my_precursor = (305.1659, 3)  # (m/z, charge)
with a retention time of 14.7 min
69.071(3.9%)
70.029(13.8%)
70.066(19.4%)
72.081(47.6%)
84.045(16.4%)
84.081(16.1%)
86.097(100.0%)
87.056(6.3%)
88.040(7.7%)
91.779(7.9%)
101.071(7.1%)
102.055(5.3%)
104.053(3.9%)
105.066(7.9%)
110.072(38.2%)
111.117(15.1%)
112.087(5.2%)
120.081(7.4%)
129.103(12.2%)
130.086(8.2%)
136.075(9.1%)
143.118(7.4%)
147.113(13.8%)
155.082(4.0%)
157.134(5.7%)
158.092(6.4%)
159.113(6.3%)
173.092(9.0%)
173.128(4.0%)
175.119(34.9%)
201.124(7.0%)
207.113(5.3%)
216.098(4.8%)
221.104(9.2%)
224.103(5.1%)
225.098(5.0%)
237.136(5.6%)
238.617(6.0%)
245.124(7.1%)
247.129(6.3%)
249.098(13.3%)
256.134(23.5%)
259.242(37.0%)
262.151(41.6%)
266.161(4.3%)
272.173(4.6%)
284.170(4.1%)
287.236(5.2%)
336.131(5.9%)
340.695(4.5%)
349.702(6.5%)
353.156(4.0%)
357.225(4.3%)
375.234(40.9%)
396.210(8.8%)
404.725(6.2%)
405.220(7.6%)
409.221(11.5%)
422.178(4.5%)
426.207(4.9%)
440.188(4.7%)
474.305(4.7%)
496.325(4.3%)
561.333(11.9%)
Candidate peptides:
  SQHSVLSR, very strong, 99%
Modifications: none; Chemical formula: C37H64N14O13; Monoisotopic mass: 912.4777 Da; Intensity explained: 55%; Bond coverage: 6 of 7; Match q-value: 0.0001; Protein match: Syntaxin-3 (Stx3, Q64704); Protein positions: 118-125; Precursor neutral mass: 912.476 Da; Stretches of unproven order: S1-Q2
Ions assigned: y1+ at 175.12 | y2+ at 262.15 | y3+ at 375.23 | y4+ at 474.31 | y5+ at 561.33 | y6++ at 349.70 | b2+ at 216.10 | b3+ at 353.16 | b4+ at 440.19 | y1-NH3+ at 158.09 | y2-NH3+ at 245.12 | y3-H2O+ at 357.23 | y6-H2O++ at 340.70 | y7-H2O++ at 404.73 | y7-NH3++ at 405.22 | b3-NH3+ at 336.13 | b4-H2O+ at 422.18 | LS-CO internal at 173.13 | LS internal at 201.12 | HS internal at 225.10 | imm V at 72.08 | imm Q-NH3 at 84.05 | imm L/I at 86.10 | imm Q at 101.07 | imm H at 110.07 | imm R-NH3 at 112.09

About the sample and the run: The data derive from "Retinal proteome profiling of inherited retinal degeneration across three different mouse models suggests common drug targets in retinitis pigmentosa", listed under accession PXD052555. The sample analysed here came from Mus musculus. Experimental condition: material: retina; genotype: Pde6b rd10 homozygous; health: retinitis pigmentosa model; time: postnatal day 38; setting: dark rearing to postnatal day 28, then cyclic light rearing for 9 days; sex: male. The sample was digested using trypsin. MS/MS on Q Exactive, fragmentation by HCD.